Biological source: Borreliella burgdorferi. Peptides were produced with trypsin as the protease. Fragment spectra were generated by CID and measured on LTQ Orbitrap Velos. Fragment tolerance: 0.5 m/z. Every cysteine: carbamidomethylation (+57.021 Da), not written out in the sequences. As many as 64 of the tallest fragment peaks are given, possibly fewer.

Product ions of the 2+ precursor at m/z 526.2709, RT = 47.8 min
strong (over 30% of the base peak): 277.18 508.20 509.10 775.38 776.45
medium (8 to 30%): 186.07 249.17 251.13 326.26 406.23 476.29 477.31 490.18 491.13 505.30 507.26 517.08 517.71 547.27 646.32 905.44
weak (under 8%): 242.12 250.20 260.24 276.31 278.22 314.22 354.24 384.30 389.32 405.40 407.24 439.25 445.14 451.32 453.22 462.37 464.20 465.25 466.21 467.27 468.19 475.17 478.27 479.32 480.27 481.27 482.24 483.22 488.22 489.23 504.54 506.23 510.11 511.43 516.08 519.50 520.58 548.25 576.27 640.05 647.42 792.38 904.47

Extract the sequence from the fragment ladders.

With a charge of 2+, the precursor at m/z 526.2709 amounts to 1050.527 Da as a neutral molecule.

From the C-terminus, the y series, with water plus one proton (19.018) as its origin:
y2 260.24: +241.22 = possibly K/Q + L/I
y3 389.32: +129.08 = E
y4 476.29: +86.97 = S
y5 547.27: +70.98 = A
y6 646.32: +99.05 = V
y7 775.38: +129.06 = E
y8 904.47: +129.09 = E
Gap from the last y ion to MH+: 147.06 = F

We read the b series from the N-terminus, starting from a proton (1.007):
b2 277.18: +276.17 = possibly E + F, or E + M(+15.99), or L/I + Y
b3 406.23: +129.05 = E
b4 505.30: +99.07 = V
b5 576.27: +70.97 = A
b7 792.38: +216.11 = possibly D + T, or E + S
b8 905.44: +113.06 = L/I
How far from the last b ion to MH+ minus water? 128.08 = K/Q

So the match is FEEVASEIK, and its mass works out to 1050.523 Da. The mass differences alone cannot distinguish L from I or K from Q.

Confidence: 0.99
Peak annotations: a2 249.17, y2 260.24, b2 277.18, y3 389.32, b3 406.23, b3+i 407.24, y4 476.29, b4 505.30, precursor-H2O^2 517.08, y5 547.27, b5 576.27, y6 646.32, y6+i 647.42, y7 775.38, y7+i 776.45, b7 792.38, y8 904.47, b8 905.44